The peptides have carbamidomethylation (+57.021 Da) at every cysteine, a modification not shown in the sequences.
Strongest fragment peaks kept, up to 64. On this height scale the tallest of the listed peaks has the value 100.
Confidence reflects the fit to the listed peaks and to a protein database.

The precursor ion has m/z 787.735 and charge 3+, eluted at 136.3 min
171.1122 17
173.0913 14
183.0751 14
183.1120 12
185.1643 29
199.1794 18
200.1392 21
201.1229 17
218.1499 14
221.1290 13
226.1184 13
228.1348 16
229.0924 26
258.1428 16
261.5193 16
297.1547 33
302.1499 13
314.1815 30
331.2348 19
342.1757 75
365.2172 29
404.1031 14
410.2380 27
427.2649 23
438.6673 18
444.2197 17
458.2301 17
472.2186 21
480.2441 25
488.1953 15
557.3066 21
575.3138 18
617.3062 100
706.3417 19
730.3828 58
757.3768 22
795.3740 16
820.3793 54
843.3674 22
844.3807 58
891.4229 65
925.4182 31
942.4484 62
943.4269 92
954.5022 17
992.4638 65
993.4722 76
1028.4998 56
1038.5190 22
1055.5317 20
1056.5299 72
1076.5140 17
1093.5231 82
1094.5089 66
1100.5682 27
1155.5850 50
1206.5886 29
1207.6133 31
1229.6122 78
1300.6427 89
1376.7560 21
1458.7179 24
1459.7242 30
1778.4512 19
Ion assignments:
ion	m/z
y2	218.1499
y3	365.2172
y3(2+)	183.1120
y4	480.2441
y5	617.3062
y6	730.3828
y9	1100.5682
y10	1229.6122
y11	1300.6427
y13	1458.7179
b2	171.1122
b3	228.1348
b4	342.1757
y2-NH3	201.1229
y8-NH3	954.5022
a3	200.1392
a4	314.1815
internal-GGN	229.0924
y13 iso1	1459.7242
Best hit: LGGNIFTAESAAEEQIIHDFAK
Chance of being right: 90%
Modifications: none; Elemental formula: C105H161N27O35; Matched intensity: 33%; Bonds covered: 12 of 21; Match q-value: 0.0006; Organism: Mytilus edulis; Residues whose order the peaks leave open: L1-G2, I5-E9, S10-A11, E14-I16, A21-K22

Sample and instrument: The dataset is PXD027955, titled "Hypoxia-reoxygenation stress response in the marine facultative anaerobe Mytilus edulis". organism=Mytilus edulis. Experimental condition: material: digestive gland mitochondria; extract: phosphoprotein enrichment; treatment: hypoxia-reoxygenation (10 min anoxia, 15 min reoxygenation). Enzyme: trypsin. Instrument = Q Exactive.